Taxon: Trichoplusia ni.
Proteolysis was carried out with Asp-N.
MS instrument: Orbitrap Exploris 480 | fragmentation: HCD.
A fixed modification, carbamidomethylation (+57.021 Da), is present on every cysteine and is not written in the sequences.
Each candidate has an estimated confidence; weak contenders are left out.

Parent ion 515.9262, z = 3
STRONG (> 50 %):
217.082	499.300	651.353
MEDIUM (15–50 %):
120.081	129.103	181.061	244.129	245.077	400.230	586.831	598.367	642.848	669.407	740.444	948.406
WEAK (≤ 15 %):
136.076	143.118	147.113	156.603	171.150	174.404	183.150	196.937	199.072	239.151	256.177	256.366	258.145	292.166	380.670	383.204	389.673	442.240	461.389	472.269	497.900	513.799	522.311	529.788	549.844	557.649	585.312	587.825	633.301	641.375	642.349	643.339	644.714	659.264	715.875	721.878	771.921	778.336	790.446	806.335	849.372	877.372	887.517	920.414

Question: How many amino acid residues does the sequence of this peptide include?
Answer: 13 residues long.

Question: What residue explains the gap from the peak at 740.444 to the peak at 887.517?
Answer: The separation is 147.073, consistent with phenylalanine (F) at residue mass 147.068.

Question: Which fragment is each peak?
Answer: y2 +PQ 244.129, y3 +R 400.230, y4 +V 499.300, y5 +V 598.367, y6 +A 669.407, y7 +A 740.444, y8 +F 887.517, y9 2+ +R 522.311, y10 2+ +E 586.831, y11 2+ +E 651.353, y12 2+ +E 715.875, b2 +DE 245.077, b5 +EER 659.264, b6 +F 806.335, b7 +A 877.372, b8 +A 948.406, y3-NH3 383.204, y9-NH3 2+ 513.799, y11-H2O 2+ 642.349, a2 217.082, a6 778.336, a7 849.372, a8 920.414, int(VR) 256.177, F immonium 120.081, y11-H2O 2+ isotope 642.848

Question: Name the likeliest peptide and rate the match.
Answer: DEEERFAAVVRPQ
Confidence: 0.99

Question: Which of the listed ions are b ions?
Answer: b2, b5, b6, b7 and b8.

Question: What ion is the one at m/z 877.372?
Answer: The peak at m/z 877.372 is assigned to b7, which represents the first 7 residues (DEEERFA), charge 1+.